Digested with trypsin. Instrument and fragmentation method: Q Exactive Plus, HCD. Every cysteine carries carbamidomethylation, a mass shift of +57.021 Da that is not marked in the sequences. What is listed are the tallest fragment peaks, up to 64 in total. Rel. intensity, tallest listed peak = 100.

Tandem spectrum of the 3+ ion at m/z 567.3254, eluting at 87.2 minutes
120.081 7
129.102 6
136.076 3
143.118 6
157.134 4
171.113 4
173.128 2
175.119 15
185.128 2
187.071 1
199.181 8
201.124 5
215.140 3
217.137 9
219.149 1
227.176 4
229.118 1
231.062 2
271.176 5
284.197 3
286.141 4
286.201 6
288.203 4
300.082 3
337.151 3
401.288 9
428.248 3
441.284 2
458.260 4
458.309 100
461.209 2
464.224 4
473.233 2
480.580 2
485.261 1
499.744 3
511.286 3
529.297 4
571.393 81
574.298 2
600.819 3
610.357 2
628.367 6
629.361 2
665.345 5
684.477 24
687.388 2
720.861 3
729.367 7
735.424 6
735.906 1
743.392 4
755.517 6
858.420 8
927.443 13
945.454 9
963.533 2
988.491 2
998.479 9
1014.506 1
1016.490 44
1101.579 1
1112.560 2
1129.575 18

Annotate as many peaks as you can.
175.12 y1, 288.20 y2, 401.29 y3, 458.31 y4, 571.39 y5, 286.20 y5²⁺, 684.48 y6, 755.52 y7, 428.25 b4, 529.30 b5, 628.37 b6, 743.39 b7, 858.42 b8, 945.45 b9, 473.23 b9²⁺, 1016.49 b10, 1129.58 b11, 271.18 y2-NH3, 441.28 y4-NH3, 511.29 b5-H2O, 610.36 b6-H2O, 927.44 b9-H2O, 464.22 b9-H2O²⁺, 998.48 b10-H2O, 499.74 b10-H2O²⁺, 988.49 a10, 1101.58 a11, 143.12 internal-IG-CO, 157.13 internal-AI-CO, 171.11 internal-IG, 173.13 internal-TV-CO, 185.13 internal-AI, 187.07 internal-GE, 199.18 internal-II-CO, 201.12 internal-TV, 215.14 internal-LT, 227.18 internal-II, 231.06 internal-DD, 284.20 internal-IIG

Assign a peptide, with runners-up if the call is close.
KGELTVDDSAIIGIIR, 0.99

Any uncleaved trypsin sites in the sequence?
Yes: after K1 (1 in all).